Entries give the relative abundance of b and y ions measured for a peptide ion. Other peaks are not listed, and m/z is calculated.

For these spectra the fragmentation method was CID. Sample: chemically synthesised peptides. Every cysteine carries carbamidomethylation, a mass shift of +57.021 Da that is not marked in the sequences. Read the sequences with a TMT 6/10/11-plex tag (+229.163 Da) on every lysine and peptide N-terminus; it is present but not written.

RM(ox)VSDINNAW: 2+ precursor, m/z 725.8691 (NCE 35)
276.134 (0.020) y2
386.271 (0.080) b1
390.177 (0.020) y3
417.721 (0.170) b5++
474.263 (0.030) b6++
504.220 (0.010) y4
531.284 (0.070) b7++
588.306 (0.610) b8++
617.304 (0.120) y5
623.824 (1.000) b9++
632.375 (0.120) b3
834.434 (0.320) b5
947.518 (0.060) b6
1061.561 (0.040) b7
1175.604 (0.020) b8
1246.641 (0.030) b9

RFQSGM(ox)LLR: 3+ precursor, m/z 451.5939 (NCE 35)
175.119 (0.333) y1
403.230 (0.667) b5++
533.340 (0.667) b2
589.831 (1.000) b8++

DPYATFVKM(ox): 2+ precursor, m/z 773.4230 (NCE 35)
345.197 (0.830) b1
442.250 (0.020) b2
523.311 (0.110) y2
601.328 (0.040) y8++
605.313 (0.100) b3
622.380 (0.060) y3
676.350 (0.290) b4
690.900 (1.000) b8++
777.398 (0.040) b5
870.496 (0.120) y5
924.466 (0.100) b6
941.533 (0.070) y6
1023.535 (0.170) b7
1104.596 (0.020) y7
1201.649 (0.710) y8

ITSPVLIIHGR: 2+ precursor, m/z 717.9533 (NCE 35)
232.140 (0.020) y2
343.254 (0.540) b1
369.199 (0.060) y3
444.302 (0.300) b2
452.790 (0.020) y8++
482.283 (0.120) y4
531.334 (0.250) b3
546.830 (0.020) y10++
595.367 (0.080) y5
602.387 (0.110) b9++
628.387 (0.030) b4
630.898 (0.080) b10++
708.452 (0.210) y6
727.455 (0.180) b5
807.520 (0.030) y7
840.539 (0.380) b6
904.573 (0.650) y8
953.623 (0.390) b7
991.605 (0.350) y9
1066.707 (0.370) b8
1092.652 (1.000) y10
1203.766 (0.030) b9
1260.788 (0.090) b10

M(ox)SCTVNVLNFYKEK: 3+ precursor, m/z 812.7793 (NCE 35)
376.276 (0.500) y1
643.879 (0.500) y6++
700.421 (0.500) y7++
987.050 (0.500) y12++
1025.640 (0.500) y4
1030.566 (0.500) y13++
1031.031 (1.000) b13++

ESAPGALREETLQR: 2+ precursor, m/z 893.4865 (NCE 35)
303.178 (0.020) y2
359.213 (0.090) b1
416.262 (0.040) y3
446.245 (0.130) b2
517.282 (0.460) b3
570.814 (0.010) b9++
586.823 (0.020) y10++
614.335 (0.030) b4
635.335 (0.120) b10++
646.352 (0.150) y5
671.356 (0.090) b5
685.859 (0.020) b11++
714.384 (1.000) y13++
742.393 (0.120) b6
775.394 (0.260) y6
806.431 (0.250) b13++
855.477 (0.070) b7
931.496 (0.010) y7
1011.578 (0.070) b8
1044.580 (0.030) y8
1115.617 (0.010) y9
1140.621 (0.140) b9
1172.638 (0.010) y10
1269.664 (0.360) b10
1340.728 (0.040) y12
1370.711 (0.010) b11
1427.760 (0.030) y13
1483.795 (0.040) b12
1611.854 (0.250) b13

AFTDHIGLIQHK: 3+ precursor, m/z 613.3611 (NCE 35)
257.171 (0.070) y2++
301.207 (0.020) b1
321.200 (0.020) y3++
376.276 (0.440) y1
377.742 (0.120) y4++
401.208 (0.470) b5++
434.284 (0.050) y5++
448.276 (0.040) b2
457.750 (0.130) b6++
462.795 (0.250) y6++
486.261 (0.910) b7++
513.335 (0.780) y2
519.337 (0.260) y7++
542.803 (1.000) b8++
549.323 (0.060) b3
587.867 (0.450) y8++
599.345 (0.530) b9++
641.393 (0.420) y3
645.380 (0.020) y9++
663.374 (0.650) b10++
664.350 (0.540) b4
695.904 (0.030) y10++
731.904 (0.270) b11++
754.477 (0.240) y4
769.438 (0.050) y11++
801.409 (0.240) b5
867.561 (0.050) y5
914.493 (0.110) b6
924.583 (0.210) y6
971.515 (0.030) b7
1037.667 (0.010) y7
1084.599 (0.040) b8
1197.683 (0.040) b9
1325.741 (0.020) b10